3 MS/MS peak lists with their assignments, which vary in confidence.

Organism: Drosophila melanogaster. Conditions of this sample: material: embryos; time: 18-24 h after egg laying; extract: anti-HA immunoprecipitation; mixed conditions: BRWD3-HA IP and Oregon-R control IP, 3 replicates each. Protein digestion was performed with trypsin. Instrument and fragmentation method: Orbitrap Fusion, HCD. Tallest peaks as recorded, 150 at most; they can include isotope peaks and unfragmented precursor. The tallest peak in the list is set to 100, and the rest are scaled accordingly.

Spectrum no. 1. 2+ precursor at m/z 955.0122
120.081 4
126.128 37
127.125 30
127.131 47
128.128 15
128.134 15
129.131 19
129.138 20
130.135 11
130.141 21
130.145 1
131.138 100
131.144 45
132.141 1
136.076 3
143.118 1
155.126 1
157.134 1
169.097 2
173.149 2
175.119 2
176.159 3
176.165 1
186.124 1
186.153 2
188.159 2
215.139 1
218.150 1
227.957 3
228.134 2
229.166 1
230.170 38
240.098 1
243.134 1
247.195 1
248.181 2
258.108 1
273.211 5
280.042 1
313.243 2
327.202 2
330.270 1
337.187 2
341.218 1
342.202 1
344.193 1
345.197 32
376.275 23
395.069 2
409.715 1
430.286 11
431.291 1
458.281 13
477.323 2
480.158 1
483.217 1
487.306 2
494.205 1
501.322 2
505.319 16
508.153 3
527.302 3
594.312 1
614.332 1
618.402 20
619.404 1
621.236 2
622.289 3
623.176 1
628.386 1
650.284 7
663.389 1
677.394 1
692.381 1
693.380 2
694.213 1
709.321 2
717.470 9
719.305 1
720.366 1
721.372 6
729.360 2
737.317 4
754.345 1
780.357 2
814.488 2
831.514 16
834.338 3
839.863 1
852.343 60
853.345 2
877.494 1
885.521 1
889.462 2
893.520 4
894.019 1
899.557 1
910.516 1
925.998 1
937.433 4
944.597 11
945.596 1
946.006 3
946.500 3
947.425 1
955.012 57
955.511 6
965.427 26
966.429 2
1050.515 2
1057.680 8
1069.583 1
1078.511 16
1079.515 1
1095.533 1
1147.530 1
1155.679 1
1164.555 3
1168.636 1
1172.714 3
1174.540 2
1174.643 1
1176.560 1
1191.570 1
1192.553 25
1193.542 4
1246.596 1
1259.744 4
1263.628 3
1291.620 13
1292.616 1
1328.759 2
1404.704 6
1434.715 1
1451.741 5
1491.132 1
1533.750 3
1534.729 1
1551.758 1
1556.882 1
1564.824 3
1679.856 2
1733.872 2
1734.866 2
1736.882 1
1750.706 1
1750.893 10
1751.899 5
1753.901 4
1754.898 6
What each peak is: no assignments
Peptide call: no reliable match

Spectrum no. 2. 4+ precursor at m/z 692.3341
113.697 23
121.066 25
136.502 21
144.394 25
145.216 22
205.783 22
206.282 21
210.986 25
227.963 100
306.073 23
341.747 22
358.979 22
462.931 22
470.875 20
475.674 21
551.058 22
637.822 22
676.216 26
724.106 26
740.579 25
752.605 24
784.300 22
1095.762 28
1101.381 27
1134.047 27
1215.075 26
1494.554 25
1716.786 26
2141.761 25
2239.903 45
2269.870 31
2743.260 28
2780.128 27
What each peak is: no assignments
Peptide call: no peptide assigned

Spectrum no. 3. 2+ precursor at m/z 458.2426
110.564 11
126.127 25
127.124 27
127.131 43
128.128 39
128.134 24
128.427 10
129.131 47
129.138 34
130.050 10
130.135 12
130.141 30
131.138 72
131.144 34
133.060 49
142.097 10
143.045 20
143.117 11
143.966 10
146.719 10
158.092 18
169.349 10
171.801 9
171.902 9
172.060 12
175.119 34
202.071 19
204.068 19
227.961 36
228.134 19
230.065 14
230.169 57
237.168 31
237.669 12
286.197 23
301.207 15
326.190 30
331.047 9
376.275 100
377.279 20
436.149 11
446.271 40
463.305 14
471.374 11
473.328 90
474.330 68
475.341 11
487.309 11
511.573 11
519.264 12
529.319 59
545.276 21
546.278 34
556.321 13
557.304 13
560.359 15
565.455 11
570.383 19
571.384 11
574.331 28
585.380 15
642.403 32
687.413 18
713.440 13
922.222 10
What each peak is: no assignments
Peptide call: none found